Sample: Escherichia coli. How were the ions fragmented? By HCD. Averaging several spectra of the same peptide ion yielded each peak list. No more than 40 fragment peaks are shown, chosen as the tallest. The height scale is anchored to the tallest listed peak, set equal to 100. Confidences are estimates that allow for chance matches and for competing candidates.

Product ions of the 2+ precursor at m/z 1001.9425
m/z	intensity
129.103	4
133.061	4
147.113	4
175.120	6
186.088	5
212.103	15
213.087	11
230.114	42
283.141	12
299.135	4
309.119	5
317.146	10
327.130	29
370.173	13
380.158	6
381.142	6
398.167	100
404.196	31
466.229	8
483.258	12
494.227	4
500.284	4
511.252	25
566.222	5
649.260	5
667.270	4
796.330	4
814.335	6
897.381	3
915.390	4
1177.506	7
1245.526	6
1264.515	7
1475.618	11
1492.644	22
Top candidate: DPNAIPSDEHTFTFNSPN (confidence 0.90)
Bonds covered: 8 of 17; Protein: Quinoprotein glucose dehydrogenase (gcd, P15877); Position in protein: 385-402; Taxon: Escherichia coli; Order not shown by the fragments: D1-P2, P6-T11, F12-N15
Fragment annotation:
ion	m/z
y1	133.06
NA internal	186.09
y2-H2O	212.10
b2	213.09
y2	230.11
PNA internal	283.14
a3	299.14
b3-H2O	309.12
y3	317.15
b3	327.13
a4	370.17
b4-H2O	380.16
b4-NH3	381.14
b4	398.17
a5	483.26
b5-NH3	494.23
b5	511.25
PSDEH internal	566.22
PSDEHT internal	667.27
b11	1177.51
y13-NH3	1475.62
y13	1492.64